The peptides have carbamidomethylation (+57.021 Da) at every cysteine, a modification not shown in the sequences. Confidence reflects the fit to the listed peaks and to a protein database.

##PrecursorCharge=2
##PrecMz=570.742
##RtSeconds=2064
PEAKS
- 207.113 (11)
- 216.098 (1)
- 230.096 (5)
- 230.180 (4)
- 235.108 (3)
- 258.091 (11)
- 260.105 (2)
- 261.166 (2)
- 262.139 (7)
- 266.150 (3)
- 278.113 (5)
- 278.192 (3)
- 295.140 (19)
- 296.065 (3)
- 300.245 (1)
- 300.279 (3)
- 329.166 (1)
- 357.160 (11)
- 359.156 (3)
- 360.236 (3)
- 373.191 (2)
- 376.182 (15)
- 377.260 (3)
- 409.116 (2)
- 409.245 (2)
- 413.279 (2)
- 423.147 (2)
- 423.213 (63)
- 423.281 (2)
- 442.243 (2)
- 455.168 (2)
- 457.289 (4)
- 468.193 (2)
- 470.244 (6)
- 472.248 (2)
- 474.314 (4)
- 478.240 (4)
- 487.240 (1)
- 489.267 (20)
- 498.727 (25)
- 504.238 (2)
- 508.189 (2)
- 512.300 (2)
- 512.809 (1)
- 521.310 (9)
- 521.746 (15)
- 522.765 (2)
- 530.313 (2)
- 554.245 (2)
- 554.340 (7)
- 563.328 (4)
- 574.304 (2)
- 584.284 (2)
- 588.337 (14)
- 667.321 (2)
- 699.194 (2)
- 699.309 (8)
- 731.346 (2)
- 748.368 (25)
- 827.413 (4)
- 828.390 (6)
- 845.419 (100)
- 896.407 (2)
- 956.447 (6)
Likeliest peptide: S[Phospho]QPCVLNDK
Conf.: secure, 99%
Other possibilities: none
Modified residues: phosphorylation on S1; Share of listed intensity explained: 71%; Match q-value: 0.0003; Precursor neutral mass: 1139.469 Da
Assignments:
- 845.42: y7
- 423.21: y7^2+
- 748.37: y6
- 489.27: y4
- 295.14: b3-H3PO4
- 376.18: y3
- 588.34: y5
- 357.16: internal PCV
- 258.09: internal PC
- 699.31: internal PCVLND
- 262.14: y2
- 956.45: y8-NH3
- 470.24: internal PCVL
- 828.39: y7-NH3
- 230.10: internal PC-CO
- 478.24: y8-H2O^2+
- 827.41: y7-H2O
- 359.16: y3-NH3
- 296.07: b2
- 584.28: internal PCVLN
- 260.11: internal CV
- 554.25: b5-H3PO4
- 667.32: b6-H3PO4
- 731.35: y6-NH3
- 373.19: internal CVL
- 455.17: b4-H3PO4
- 487.24: y8^2+

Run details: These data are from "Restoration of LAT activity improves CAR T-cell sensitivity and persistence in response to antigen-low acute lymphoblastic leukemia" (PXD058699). The origin of the sample is Homo sapiens. Recorded for this sample: strain: Jurkat (CD22BBz CAR clone) co-incubated with NALM6; material: cells; time: 15 min co-incubation; extract: phosphopeptides (TiO2 and Fe-NTA enrichment); fraction: high pH fraction 5. Protease used: trypsin. Spectra were acquired by HCD fragmentation; the instrument was Q Exactive HF-X.